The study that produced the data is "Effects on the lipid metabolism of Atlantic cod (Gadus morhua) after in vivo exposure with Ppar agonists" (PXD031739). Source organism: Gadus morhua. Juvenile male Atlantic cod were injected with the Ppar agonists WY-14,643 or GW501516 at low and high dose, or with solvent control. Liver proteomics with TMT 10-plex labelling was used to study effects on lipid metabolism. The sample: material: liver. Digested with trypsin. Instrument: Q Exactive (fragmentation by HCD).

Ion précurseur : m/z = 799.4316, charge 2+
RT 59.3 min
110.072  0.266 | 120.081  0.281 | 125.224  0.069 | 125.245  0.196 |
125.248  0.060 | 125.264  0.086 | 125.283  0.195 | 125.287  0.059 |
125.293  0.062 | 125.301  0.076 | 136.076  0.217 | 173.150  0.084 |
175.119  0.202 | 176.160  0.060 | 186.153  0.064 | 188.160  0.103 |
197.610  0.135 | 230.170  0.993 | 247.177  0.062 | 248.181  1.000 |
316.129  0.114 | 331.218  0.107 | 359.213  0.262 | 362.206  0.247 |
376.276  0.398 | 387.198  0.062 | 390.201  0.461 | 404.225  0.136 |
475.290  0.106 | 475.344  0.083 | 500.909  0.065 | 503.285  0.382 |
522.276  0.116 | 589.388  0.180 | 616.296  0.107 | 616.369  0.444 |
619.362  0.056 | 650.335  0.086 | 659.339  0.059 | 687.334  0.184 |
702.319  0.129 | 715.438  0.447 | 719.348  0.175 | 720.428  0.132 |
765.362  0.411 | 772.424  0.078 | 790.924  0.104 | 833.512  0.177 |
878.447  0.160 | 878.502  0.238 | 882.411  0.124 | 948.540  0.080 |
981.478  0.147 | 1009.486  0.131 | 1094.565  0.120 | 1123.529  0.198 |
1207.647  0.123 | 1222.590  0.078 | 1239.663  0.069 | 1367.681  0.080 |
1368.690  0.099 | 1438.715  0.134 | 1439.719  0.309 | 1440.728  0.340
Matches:
#1 (tmt)-EYQDLMNVK(tmt), 90%
PTMs: a TMT 6/10/11-plex tag on the N-terminus and a TMT 6/10/11-plex tag on K9
Chemical formula: C65[13C]8H118N14[15N]2O21S
Intensity explained: 33%
Bonds covered: 8 of 8
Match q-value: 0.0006
Precursor neutral mass: 1596.849 Da
Fragment assignments: 136.076 immonium Y; 230.170 intact tag; 331.218 a1; 359.213 b1; 376.276 y1; 475.344 y2; 522.276 b2; 589.388 y3; 650.335 b3; 720.428 y4; 765.362 b4; 790.924 p-NH3^2; 833.512 y5; 878.447 b5; 948.540 y6; 1009.486 b6; 1123.529 b7; 1222.590 b8; 1239.663 y8